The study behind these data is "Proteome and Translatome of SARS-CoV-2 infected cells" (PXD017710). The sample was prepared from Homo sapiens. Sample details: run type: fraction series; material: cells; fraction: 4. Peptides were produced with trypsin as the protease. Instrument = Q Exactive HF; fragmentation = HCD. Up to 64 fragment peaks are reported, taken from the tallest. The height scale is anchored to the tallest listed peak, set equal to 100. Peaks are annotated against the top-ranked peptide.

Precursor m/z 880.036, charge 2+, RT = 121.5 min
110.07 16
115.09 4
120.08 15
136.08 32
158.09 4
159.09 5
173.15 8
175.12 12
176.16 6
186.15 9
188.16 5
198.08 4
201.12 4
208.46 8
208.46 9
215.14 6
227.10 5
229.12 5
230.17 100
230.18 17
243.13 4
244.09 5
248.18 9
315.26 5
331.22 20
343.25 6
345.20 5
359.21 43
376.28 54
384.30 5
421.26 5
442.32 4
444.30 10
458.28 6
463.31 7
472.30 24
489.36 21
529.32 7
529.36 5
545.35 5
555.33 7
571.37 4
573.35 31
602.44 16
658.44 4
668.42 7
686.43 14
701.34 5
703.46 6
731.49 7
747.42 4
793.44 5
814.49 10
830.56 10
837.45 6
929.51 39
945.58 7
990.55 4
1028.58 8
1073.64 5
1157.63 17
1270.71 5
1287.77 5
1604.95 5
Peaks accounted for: 376.28: y1 +K(tmt) | 489.36: y2 +L | 602.44: y3 +L | 731.49: y4 +E | 830.56: y5 +V | 945.58: y6 +D | 1073.64: y7 +Q | 1287.77: y9 +TL | 359.21: b1 +(tmt)-E | 472.30: b2 +L | 573.35: b3 +T | 686.43: b4 +L | 814.49: b5 +Q | 929.51: b6 +D | 1028.58: b7 +V | 1157.63: b8 +E | 1270.71: b9 +L | 555.33: b3-H2O | 668.42: b4-H2O | 331.22: a1 | 444.30: a2 | 545.35: a3 | 658.44: a4 | 201.12: internal VE-CO | 215.14: internal LT | 229.12: internal VE | 243.13: internal EL | 244.09: internal QD | 230.17: whole tag
Best hit: (tmt)-ELTLQDVELLK(tmt)
Match probability: 99%
Modifications: a TMT 6/10/11-plex tag on the N-terminus and a TMT 6/10/11-plex tag on K11 | Formula: C74[13C]8H141N15[15N]2O24 | Theoretical neutral mass: 1758.0544 Da | Share of listed intensity explained: 65% | Bonds covered: 10 of 10 | From protein: E3 ubiquitin-protein ligase TRIM32 (TRIM32, Q13049) | Precursor neutral mass: 1758.057 Da